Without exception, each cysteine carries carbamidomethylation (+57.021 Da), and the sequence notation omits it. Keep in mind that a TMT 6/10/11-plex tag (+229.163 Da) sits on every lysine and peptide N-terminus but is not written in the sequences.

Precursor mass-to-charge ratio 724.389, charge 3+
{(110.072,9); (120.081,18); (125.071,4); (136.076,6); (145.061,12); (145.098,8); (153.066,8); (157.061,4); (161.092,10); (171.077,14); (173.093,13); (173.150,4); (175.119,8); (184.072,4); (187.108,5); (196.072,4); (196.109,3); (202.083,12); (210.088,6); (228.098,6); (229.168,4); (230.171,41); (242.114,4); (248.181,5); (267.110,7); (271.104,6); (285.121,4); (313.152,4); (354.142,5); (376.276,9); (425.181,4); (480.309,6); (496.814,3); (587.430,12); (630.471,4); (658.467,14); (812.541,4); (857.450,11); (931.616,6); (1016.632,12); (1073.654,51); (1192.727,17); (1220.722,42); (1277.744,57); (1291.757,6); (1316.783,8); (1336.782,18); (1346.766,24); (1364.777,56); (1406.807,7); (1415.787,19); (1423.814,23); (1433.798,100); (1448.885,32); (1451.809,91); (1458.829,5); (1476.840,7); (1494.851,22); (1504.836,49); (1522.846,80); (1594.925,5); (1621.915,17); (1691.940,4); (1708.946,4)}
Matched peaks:
| m/z | ion |
|---|---|
| 1433.798 | b11-H2O |
| 1451.809 | b11 |
| 1522.846 | b12 |
| 1277.744 | b9 |
| 1364.777 | b10 |
| 1073.654 | b7 |
| 1504.836 | b12-H2O |
| 1220.722 | b8 |
| 230.171 | whole tag |
| 1346.766 | b10-H2O |
| 1423.814 | a11 |
| 1494.851 | a12 |
| 120.081 | immonium F |
| 1336.782 | a10 |
| 1192.727 | a8 |
| 1621.915 | b13 |
| 658.467 | b2 |
| 173.093 | internal-TA |
| 1016.632 | b6 |
| 202.083 | internal-SGG |
| 145.061 | internal-GS |
| 587.430 | b1 |
| 161.092 | y2 |
| 145.098 | internal-TA-CO |
| 480.309 | b5++ |
| 187.108 | internal-VS |
| 1708.946 | b14 |
| 184.072 | internal-SGG-H2O |
| 630.471 | a2 |
| 812.541 | b4 |
Assignment: KAPGFGGFGSSAVSGGSTAA
Assignment confidence: 0.99
Chemical formula: C90[13C]8H153N23[15N]2O30; Share of listed intensity explained: 77%; Cleavages seen: 14 of 19; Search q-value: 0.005; Precursor neutral mass: 2170.145 Da; Peptide ends: one end was not made by the enzyme; Order not fixed by the main ion series: P3-G4, G15-T18

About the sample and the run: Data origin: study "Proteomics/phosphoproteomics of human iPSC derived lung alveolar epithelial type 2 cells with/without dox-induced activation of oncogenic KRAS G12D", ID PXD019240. Sample source (organism): Homo sapiens. Sample conditions: strain: iPSC line with NKX2-1 GFP and SFTPC tdTomato reporters; material: iPSC-derived alveolar epithelial type 2 cells; genotype: doxycycline-inducible KRAS G12D in AAVS1; extract: whole proteome; tmt mix: doxycycline vs vehicle. The protease used was trypsin. The instrument in this experiment was Q Exactive HF-X. Charge deconvolution was applied to those fragments whose charge was readable.